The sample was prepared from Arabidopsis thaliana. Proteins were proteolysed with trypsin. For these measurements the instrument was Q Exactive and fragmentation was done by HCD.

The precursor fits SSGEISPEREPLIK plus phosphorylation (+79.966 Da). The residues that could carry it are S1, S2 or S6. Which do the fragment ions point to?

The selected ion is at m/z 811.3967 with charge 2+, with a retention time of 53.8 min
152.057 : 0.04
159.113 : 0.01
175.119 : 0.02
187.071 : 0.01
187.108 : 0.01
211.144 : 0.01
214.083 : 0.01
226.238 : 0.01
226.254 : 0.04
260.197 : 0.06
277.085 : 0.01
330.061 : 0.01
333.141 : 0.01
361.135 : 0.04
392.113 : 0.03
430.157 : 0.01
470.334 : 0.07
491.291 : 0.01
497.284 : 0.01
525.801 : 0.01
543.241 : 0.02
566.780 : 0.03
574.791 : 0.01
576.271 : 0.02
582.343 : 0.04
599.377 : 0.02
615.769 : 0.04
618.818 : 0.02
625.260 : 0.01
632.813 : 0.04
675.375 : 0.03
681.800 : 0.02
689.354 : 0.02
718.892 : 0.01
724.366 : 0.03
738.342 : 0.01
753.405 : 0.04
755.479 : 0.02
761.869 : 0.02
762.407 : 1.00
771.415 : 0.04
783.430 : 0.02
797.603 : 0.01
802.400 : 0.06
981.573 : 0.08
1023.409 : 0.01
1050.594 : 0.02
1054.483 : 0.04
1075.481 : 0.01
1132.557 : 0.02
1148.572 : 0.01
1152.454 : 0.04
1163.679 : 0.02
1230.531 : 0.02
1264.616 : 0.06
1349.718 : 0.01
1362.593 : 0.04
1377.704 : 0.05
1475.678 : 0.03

It is S6, and not S2, that fits b4 at 361.135, y9^2 at 574.791 and y12^2 at 724.366. b4 at 361.135, y9^2 at 574.791 and y12^2 at 724.366 can be matched with the modification on S6, but not with it on S1. The site turns out to be S6: SSGEIS[+79.9663]PEREPLIK.

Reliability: 99%
Identified fragments:
762.407  precursor-H3PO4^2
981.573  y8
470.334  y4
260.197  y2
1264.616  b12-H3PO4
1377.704  b13-H3PO4
1152.454  b10
361.135  b4
632.813  b12-H3PO4^2
1054.483  b10-H3PO4
1362.593  b12
675.375  y12-H3PO4^2
724.366  y12^2
1475.678  b13
1050.594  y9-H3PO4
755.479  y6
543.241  b6-H3PO4
681.800  b12^2
689.354  b13-H3PO4^2
576.271  b11-H3PO4^2
599.377  y5
1163.679  y10-H3PO4
574.791  y9^2
491.291  y8^2
187.071  int(GE)
1023.409  b9
738.342  b13^2
718.892  y13-H3PO4^2
333.141  a4
1148.572  y9
211.144  int(PL)
525.801  y9-H3PO4^2
214.083  b3-H2O
625.260  b11^2